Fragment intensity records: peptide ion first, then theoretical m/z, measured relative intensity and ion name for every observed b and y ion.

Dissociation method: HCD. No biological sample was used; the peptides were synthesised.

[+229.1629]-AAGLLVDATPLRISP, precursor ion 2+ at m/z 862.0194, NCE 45
116.07 16 y1
203.10 11 y2
301.21 83 b1
372.24 48 b2
429.27 94 b3
472.29 6 y4
542.35 100 b4
585.37 6 y5
655.43 62 b5
682.42 12 y6
704.43 3 b12++
754.50 15 b6
783.47 3 y7
854.51 37 y8
869.53 34 b7
940.57 9 b8
969.54 4 y9
1041.61 5 b9
1068.60 3 y10
1181.69 1 y11
1294.77 1 y12
1351.79 1 y13
1422.83 1 y14

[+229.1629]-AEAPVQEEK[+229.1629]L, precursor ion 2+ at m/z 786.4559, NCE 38
301.21 34 b1
430.25 100 b2
489.36 32 y2
501.29 76 b3
536.32 3 y7++
571.83 1 y8++
598.34 10 b4
618.40 25 y3
697.41 20 b5
720.91 23 b9++
747.45 18 y4
825.47 16 b6
875.50 18 y5
954.51 11 b7
974.57 5 y6
1071.62 54 y7
1083.55 11 b8
1142.66 18 y8
1271.70 11 y9

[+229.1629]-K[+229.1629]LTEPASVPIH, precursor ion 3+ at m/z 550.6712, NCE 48
156.08 100 y1
269.16 4 y2
294.22 7 b1++
350.76 9 b2++
366.21 2 y3
401.28 19 b3++
465.80 52 b4++
514.33 37 b5++
549.85 25 b6++
587.43 11 b1
593.37 8 b7++
700.51 5 b2
801.56 3 b3
930.60 9 b4
1027.66 1 b5
1098.69 2 b6
1185.72 2 b7

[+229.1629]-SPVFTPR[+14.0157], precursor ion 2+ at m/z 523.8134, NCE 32
189.13 29 y1
286.19 11 y2
317.20 100 b1
365.72 5 y6++
387.24 5 y3
513.32 30 b3
534.30 11 y4
633.37 5 y5
660.39 33 b4
730.42 77 y6
761.44 50 b5
858.49 4 b6

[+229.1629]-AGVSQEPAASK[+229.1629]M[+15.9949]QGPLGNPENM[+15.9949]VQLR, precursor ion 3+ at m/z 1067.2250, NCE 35
175.12 50 y1
288.20 8 y2
301.21 38 b1
358.23 33 b2
416.26 17 y3
457.30 54 b3
515.33 12 y4
544.33 29 b4
672.39 38 b5
742.93 33 b11++
776.41 8 y6
801.43 100 b6
816.45 8 b12++
880.47 12 b13++
908.98 8 b14++
969.52 17 b8
1002.50 25 y8
1014.05 8 b16++
1040.56 88 b9
1042.56 8 b17++
1099.59 17 b18++
1127.59 8 b10
1173.57 8 y10
1212.63 8 b20++
1383.70 8 y12
1440.73 8 y13
1450.23 12 y25++

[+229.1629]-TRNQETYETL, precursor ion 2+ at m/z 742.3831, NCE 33
132.10 6 y1
233.15 21 y2
331.22 1 b1
362.19 2 y3
429.74 11 b5++
480.26 14 b6++
487.32 2 b2
561.79 19 b7++
601.36 1 b3
626.30 100 y5
676.84 53 b9++
729.42 1 b4
858.46 5 b5
959.51 5 b6
1122.57 6 b7
1251.62 12 b8

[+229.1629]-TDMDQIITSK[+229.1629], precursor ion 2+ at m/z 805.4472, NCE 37
331.22 24 b1
376.28 63 y1
446.24 65 b2
463.31 31 y2
564.36 56 y3
577.29 11 b3
677.44 52 y4
692.31 100 b4
790.52 17 y5
820.37 78 b5
918.58 30 y6
933.45 57 b6
1033.61 9 y7
1046.54 31 b7
1147.59 7 b8
1164.65 12 y8
1234.62 5 b9